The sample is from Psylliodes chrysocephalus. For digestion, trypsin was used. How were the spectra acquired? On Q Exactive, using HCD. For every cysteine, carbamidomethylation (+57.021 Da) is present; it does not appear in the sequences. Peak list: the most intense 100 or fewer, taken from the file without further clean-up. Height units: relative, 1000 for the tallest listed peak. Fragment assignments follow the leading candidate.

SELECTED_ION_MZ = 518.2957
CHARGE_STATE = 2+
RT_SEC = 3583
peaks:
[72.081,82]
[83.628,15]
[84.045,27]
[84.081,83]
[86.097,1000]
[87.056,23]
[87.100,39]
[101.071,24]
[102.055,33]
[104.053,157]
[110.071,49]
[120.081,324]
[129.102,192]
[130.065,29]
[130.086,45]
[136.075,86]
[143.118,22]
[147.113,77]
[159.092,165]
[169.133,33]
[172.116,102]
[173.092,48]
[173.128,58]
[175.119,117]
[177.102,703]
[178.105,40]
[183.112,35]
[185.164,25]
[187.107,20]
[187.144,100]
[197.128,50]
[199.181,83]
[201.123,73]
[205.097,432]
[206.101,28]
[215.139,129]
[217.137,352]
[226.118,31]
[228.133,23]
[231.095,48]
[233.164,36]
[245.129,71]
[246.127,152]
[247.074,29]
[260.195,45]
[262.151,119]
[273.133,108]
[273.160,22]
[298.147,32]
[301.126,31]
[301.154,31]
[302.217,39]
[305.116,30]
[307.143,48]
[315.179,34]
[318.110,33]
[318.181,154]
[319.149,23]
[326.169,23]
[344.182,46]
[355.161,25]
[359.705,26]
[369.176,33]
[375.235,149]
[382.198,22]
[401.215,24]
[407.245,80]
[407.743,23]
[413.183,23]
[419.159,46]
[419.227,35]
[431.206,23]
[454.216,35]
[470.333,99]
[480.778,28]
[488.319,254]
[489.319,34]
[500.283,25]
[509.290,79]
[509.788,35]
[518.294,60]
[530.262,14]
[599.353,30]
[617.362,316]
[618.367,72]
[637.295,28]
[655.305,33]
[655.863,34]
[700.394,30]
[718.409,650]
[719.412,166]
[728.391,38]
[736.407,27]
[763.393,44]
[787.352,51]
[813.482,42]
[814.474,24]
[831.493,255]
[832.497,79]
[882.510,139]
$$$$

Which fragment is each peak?
* 175.119 = y_1 +R
* 262.151 = y_2 +S
* 375.235 = y_3 +I
* 488.319 = y_4 +L
* 617.362 = y_5 +E
* 718.409 = y_6 +T
* 359.705 = y_6++
* 831.493 = y_7 +L
* 205.097 = b_2 +GF
* 318.181 = b_3 +L
* 419.227 = b_4 +T
* 599.353 = y_5-H2O
* 700.394 = y_6-H2O
* 813.482 = y_7-H2O
* 814.474 = y_7-NH3
* 407.245 = y_7-H2O++
* 480.778 = y_8-H2O++
* 401.215 = b_4-H2O
* 530.262 = b_5-H2O
* 177.102 = a_2
* 509.290 = precursor-H2O++
* 518.294 = precursor++
* 173.128 = internal IS-CO
* 183.112 = internal IS-H2O
* 187.144 = internal LT-CO
* 197.128 = internal LT-H2O
* 201.123 = internal IS
* 215.139 = internal LT
* 231.095 = internal TE
* 326.169 = internal LTE-H2O
* 344.182 = internal LTE
* 84.045 = immonium E-H2O
* 86.097 = immonium L/I
* 102.055 = immonium E
* 120.081 = immonium F
* 87.100 = immonium L/I isotope
* 178.105 = a_2 isotope
* 206.101 = b_2 isotope
* 407.743 = y_7-H2O++ isotope
* 489.319 = y_4 isotope
* 509.788 = precursor-H2O++ isotope
* 618.367 = y_5 isotope
* 719.412 = y_6 isotope
* 832.497 = y_7 isotope

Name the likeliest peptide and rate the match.
GFLTELISR, 99%